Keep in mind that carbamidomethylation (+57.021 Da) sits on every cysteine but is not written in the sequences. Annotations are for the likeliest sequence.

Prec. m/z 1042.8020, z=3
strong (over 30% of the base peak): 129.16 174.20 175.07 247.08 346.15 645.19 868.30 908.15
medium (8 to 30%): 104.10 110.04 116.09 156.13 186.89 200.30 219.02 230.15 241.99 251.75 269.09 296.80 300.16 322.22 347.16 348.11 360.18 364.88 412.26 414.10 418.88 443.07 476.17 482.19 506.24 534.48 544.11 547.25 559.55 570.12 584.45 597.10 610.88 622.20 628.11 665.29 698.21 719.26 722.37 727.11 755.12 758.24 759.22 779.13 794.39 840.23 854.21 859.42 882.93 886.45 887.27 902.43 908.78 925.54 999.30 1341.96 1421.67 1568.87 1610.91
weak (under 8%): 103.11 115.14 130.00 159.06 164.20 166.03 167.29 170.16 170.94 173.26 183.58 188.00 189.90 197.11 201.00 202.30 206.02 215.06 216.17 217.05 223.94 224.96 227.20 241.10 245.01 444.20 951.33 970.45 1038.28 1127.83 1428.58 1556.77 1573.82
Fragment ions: imm. M 104.10 | imm. H 110.04 | y1 175.07 | a2 219.02 | b2 247.08 | b5²⁺ 251.75 | y2 322.22 | b3 346.15 | y3 482.19 | y4 645.19 | y17³⁺ 727.11 | y5 758.24 | y13²⁺ 859.42 | y6-H2O 868.30 | y6 886.45 | y14²⁺ 908.15 | y22²⁺ 1341.96 | y11 1428.58
Top hit: MDVVGTGQCHNIPCEEGDKLQLYCFR
Confidence: almost certain, 99%
Chemical formula: C131H204N38O43S4 | Explained intensity: 34% | Backbone bonds with an ion: 14 of 25 | Neutral mass: 3125.384 Da | Order taken from the database: M1-D2, T6-C9, H10-I12, C14-E15, E16-L20

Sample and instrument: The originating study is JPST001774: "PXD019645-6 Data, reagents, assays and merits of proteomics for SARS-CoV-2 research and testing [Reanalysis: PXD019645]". Proteins were subjected to digestion with trypsin. The mass spectrometer used for acquisition was Orbitrap Fusion Lumos. The fragment scans are low resolution (about ±0.5 m/z).